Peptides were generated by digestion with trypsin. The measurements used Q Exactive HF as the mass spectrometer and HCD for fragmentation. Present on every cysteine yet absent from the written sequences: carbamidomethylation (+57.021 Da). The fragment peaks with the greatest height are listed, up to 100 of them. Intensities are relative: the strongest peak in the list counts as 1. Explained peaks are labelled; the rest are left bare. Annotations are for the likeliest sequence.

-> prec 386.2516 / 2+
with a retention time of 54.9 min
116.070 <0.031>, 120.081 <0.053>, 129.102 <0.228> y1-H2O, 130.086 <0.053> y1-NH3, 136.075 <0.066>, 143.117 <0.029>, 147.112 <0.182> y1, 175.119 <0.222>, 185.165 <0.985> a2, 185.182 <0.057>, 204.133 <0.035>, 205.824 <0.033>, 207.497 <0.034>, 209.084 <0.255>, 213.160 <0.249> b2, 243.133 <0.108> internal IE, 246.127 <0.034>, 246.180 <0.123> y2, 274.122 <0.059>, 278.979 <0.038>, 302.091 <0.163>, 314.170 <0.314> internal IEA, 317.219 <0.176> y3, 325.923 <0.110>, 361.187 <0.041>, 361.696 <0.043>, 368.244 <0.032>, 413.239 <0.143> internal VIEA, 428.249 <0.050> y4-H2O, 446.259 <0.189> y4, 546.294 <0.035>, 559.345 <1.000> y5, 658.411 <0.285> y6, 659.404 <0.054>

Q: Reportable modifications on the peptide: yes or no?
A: No reportable modification.

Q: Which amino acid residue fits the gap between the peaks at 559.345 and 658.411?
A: Measured gap 99.066 versus residue mass 99.068: a match to valine (V).

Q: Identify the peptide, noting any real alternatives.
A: LVIEAVK
Confidence in the match: 0.99

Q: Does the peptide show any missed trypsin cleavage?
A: None present.